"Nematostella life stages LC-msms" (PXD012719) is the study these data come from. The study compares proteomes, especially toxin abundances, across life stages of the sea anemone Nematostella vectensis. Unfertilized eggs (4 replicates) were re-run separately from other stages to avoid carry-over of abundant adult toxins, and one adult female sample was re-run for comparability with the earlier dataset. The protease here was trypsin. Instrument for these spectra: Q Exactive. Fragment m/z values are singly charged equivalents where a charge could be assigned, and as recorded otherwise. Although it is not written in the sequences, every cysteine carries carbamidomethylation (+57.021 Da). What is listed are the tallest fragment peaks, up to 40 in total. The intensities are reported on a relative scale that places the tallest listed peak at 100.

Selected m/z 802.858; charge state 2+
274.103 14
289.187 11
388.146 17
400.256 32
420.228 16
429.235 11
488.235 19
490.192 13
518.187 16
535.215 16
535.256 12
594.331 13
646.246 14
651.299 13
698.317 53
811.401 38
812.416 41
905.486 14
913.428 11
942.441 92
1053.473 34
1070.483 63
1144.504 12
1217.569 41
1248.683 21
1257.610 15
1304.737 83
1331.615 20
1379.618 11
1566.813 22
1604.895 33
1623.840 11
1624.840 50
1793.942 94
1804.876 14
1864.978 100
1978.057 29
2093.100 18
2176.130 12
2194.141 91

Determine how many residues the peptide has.
Number of residues: 14.

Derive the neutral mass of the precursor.
The expression (m/z − 1.00728) × 2 evaluates to 1603.701 Da.

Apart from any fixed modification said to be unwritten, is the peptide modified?
The answer is no.

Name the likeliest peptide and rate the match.
SGENFQMLYDMAAK - 0.99

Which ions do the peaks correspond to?
274.103 = b3, 289.187 = y3, 388.146 = b4, 420.228 = y4, 518.187 = b5-NH3, 535.215 = b5, 535.256 = y5, 646.246 = b6-NH3, 698.317 = y6, 811.401 = y7, 942.441 = y8, 1053.473 = y9-NH3, 1217.569 = y10, 1331.615 = y11

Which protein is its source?
Electron transfer flavoprotein subunit alpha (NEMVEDRAFT_v1g181047, A7RR94), residues 235 to 248.

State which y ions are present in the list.
y3, y4, y5, y6, y7, y8, y10 and y11.

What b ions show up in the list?
b3, b4 and b5.

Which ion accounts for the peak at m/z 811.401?
m/z 811.401 is y7: the last 7 residues (LYDMAAK), charge 1+.